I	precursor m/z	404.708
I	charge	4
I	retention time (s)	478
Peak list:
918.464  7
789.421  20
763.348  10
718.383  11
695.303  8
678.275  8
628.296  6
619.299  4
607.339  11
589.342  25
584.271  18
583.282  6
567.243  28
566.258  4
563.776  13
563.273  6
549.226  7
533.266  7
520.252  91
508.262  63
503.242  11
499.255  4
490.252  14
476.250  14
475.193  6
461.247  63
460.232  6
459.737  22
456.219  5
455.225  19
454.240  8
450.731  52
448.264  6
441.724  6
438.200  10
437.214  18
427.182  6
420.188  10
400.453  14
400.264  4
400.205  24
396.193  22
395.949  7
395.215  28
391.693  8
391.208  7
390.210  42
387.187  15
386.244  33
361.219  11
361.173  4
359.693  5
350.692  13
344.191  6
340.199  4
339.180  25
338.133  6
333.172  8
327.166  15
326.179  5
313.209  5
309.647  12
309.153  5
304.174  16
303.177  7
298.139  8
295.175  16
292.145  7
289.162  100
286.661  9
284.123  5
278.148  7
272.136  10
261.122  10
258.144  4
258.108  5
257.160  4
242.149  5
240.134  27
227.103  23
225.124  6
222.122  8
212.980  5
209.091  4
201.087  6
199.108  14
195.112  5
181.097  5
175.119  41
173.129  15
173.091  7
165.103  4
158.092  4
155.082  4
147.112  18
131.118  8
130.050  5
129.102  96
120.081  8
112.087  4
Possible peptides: {"QSKQEPEAEKASQR": "95%"}
Monoisotopic mass: 1614.7962 Da
Cleavages seen: 10 of 13
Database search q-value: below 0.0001
Taxon: Bos taurus
Stretches of unproven order: Q1-K3, Q4-E5
Identified fragments:
175.119	y1
303.177	y2
390.210	y3
461.247	y4
589.342	y5
295.175	y5++
718.383	y6
359.693	y6++
240.134	y6+++
789.421	y7
395.215	y7++
918.464	y8
459.737	y8++
508.262	y9++
339.180	y9+++
344.191	b3
158.092	y1-NH3
222.122	y4-H2O++
286.661	y5-NH3++
350.692	y6-H2O++
450.731	y8-H2O++
499.255	y9-H2O++
563.776	y10-H2O++
628.296	y11-NH3++
326.179	b3-H2O
327.166	b3-NH3
454.240	b4-H2O
455.225	b4-NH3
583.282	b5-H2O
584.271	b5-NH3
292.145	b5-H2O++
400.205	precursor-H2O++++
400.453	precursor-NH3++++
173.091	internal EA-CO
199.108	internal EP-CO
201.087	internal EA
209.091	internal EP-H2O
227.103	internal EP
257.160	internal KQ
258.108	internal QE
258.144	internal EK
298.139	internal PEA
427.182	internal EPEA
112.087	imm(R-NH3)

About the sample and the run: The sample is from Bos taurus. The sample: strain: German Holstein; material: kidney cortex and medulla; medium: total mixed ration, 15% crude protein. Digested with trypsin. MS/MS acquired on Q Exactive HF.